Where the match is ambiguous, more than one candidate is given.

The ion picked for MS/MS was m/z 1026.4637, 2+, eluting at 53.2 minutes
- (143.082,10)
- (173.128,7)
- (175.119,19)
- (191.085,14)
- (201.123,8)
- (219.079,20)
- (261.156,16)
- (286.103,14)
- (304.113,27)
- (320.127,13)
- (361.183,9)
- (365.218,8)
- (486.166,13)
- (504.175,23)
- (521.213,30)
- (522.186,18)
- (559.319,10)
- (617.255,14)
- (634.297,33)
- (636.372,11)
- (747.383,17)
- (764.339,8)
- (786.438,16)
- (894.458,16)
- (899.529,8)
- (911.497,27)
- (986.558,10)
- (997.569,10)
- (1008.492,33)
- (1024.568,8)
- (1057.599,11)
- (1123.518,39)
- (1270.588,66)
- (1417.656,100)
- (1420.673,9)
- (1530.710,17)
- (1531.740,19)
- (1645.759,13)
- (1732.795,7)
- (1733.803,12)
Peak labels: 1417.656 is y11+; 1270.588 is y10+; 1123.518 is y9+; 1008.492 is y8+; 634.297 is y5+; 521.213 is y4+; 304.113 is int. TSD; 504.175 is b5-H2O+; 219.079 is b2+; 175.119 is y1+; 522.186 is b5+; 747.383 is y6+; 894.458 is y7+; 191.085 is a2+; 286.103 is int. TSD-H2O; 617.255 is b6-H2O+; 320.127 is b3+; 1645.759 is y13+; 1733.803 is y14+ iso1; 361.183 is y3+; 1732.795 is y14+
Top hit: SMTSDIFFDNFIIC[+57.0215]ADR (99%)
Mods: carbamidomethylation on C14
Precursor mass error: -0.0 ppm
Bond coverage: 14 of 16
From protein: Calnexin (CANX, P27824)
Residues: 428-444
Organism: Homo sapiens
Precursor neutral mass: 2050.913 Da

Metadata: Organism of origin: Homo sapiens. Fragmentation used: HCD.